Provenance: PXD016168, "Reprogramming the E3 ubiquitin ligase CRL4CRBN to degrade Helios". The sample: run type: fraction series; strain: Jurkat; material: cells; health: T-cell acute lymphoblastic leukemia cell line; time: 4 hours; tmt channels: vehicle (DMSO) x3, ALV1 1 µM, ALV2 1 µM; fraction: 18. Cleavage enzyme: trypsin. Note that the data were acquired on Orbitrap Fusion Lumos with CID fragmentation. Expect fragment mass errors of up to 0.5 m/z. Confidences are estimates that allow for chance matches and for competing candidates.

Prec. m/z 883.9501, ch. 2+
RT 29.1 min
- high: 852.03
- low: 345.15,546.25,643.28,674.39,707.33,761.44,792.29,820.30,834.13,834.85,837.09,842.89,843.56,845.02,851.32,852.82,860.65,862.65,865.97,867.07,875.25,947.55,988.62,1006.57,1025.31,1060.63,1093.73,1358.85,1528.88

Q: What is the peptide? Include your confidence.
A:
1. [TMT6plex]-DM[Oxidation]SQISVSQGAGVSR | 99%

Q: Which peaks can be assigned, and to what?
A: 707.33 -> b4, 761.44 -> y8, 843.56 -> y9-NH3, 875.25 -> prec-H2O²⁺, 947.55 -> y10, 1006.57 -> b7

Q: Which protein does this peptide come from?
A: Nuclear factor of activated T-cells, cytoplasmic 3 (NFATC3, Q12968), residues 1043 to 1057.